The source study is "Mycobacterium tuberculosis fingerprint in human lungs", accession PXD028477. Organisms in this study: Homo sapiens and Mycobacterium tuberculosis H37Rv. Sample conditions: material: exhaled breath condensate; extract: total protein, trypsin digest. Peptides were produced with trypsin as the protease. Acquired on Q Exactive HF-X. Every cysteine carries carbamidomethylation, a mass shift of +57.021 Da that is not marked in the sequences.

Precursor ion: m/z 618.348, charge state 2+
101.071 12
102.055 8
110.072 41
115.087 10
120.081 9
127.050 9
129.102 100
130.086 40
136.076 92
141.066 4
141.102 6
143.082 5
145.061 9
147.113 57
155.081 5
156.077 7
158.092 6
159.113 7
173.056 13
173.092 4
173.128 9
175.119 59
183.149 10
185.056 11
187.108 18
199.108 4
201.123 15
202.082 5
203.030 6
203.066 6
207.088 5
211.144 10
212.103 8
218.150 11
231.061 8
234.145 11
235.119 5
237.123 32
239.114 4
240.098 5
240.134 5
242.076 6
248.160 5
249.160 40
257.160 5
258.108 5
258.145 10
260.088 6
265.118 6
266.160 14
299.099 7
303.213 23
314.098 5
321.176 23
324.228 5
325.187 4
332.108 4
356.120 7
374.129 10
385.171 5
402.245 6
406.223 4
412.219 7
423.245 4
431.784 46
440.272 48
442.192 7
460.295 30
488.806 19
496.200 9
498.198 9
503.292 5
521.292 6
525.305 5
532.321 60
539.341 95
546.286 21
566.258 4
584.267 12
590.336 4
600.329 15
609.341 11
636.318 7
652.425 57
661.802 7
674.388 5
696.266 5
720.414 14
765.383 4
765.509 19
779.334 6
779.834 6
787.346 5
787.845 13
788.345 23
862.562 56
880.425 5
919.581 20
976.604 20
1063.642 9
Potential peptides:
- GDSGGPLIVHKR - near certain
Modified residues: none
Monoisotopic mass: 1234.6782 Da
Share of listed intensity explained: 49%
Species: Homo sapiens
Stretches of unproven order: G1-D2
Annotation:
- 539.34: y4
- 532.32: y10^2
- 175.12: y1
- 652.43: y5
- 862.56: y7
- 440.27: y3
- 431.78: y7^2
- 110.07: imm(H)
- 460.30: y8^2
- 303.21: y2
- 976.60: y9
- 919.58: y8
- 765.51: y6
- 488.81: y9^2
- 266.16: internal HK
- 173.06: b2
- 584.27: b7
- 609.34: prec-H2O^2
- 185.06: internal DS-H2O
- 211.14: internal PL
- 183.15: internal PL-CO
- 374.13: b5
- 1063.64: y10
- 145.06: a2
- 212.10: internal GGP
- 299.10: b4-H2O
- 356.12: b5-H2O
- 203.07: internal DS
- 242.08: b3-H2O
- 158.09: y1-NH3
- 260.09: b3
- 324.23: internal PLI
- 155.08: internal GP
- 202.08: internal SGG
- 566.26: b7-H2O
- 325.19: internal GGPL
- 423.25: y3-NH3